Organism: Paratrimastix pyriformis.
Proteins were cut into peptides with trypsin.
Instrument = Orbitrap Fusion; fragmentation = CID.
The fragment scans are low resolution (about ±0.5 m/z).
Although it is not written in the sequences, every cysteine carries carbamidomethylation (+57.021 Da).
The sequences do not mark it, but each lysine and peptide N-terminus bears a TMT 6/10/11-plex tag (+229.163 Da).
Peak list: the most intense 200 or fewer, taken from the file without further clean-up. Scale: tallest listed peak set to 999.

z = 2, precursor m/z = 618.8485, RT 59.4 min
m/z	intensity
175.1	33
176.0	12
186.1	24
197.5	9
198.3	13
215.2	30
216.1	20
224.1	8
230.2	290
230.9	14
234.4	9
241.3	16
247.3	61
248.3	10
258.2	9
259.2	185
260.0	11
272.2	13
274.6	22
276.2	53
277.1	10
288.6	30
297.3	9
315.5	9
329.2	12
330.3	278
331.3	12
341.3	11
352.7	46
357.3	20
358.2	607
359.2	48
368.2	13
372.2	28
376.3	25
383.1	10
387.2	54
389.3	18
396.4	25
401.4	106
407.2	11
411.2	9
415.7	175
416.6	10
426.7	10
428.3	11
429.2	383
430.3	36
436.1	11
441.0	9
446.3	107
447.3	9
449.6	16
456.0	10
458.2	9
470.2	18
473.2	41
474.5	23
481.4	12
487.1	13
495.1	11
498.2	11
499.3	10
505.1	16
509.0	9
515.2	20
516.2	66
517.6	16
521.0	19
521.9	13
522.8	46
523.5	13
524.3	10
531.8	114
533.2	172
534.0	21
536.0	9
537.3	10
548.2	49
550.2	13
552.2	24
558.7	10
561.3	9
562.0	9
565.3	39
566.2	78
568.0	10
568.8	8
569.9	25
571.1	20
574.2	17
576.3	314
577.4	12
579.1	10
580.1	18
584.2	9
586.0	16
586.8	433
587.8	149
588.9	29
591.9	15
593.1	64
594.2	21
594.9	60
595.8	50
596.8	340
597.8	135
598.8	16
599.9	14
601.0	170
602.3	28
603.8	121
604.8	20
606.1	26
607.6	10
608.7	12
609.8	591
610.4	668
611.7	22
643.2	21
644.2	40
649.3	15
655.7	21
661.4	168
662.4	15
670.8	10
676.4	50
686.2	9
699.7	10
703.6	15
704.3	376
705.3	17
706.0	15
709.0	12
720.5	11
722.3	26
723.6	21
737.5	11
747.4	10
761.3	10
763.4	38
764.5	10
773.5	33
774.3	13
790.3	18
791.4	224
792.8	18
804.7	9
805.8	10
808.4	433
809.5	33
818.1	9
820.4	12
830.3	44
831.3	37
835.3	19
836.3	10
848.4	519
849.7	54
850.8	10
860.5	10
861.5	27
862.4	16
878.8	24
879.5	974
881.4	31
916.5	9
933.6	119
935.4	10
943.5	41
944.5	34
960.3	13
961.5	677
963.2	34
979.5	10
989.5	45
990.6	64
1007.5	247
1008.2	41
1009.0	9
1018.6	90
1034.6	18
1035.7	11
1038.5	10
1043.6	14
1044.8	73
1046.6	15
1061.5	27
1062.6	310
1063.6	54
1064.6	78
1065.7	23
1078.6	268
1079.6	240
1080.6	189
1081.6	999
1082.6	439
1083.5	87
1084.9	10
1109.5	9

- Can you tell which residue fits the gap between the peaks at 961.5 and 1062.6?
  The observed gap, 101.1, agrees with the residue mass of threonine (T), 101.0.

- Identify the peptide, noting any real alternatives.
  QAFQSGITR
Confidence: firm, 99%

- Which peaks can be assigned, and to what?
  y8: 879.5
b7: 961.5
b1: 358.2
precursor-H2O++: 609.8
b6: 848.4
y7: 808.4
b2: 429.2
b4: 704.3
b3: 576.3
b8: 1062.6
a1: 330.3
b5: 791.4
y2-NH3: 259.2
y5: 533.2
y6: 661.4
y4: 446.3
y5-NH3: 516.2
b8 isotope: 1063.6
y2: 276.2
a4: 676.4
a3: 548.2
b1 isotope: 359.2
b6-H2O: 830.3
b7-H2O: 943.5
a5: 763.4
b2 isotope: 430.3
y7 isotope: 809.5
y1: 175.1
b5-H2O: 773.5
y3-NH3: 372.2
y8-H2O: 861.5
y5 isotope: 534.0
y5-H2O: 515.2
b4 isotope: 705.3
y8-H2O isotope: 862.4
y6 isotope: 662.4
b5-H2O isotope: 774.3
b3 isotope: 577.4
y4 isotope: 447.3

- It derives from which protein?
  Aldehyde dehydrogenase (PAPYR_6856, A0ABQ8UEA7), residues 132 to 140.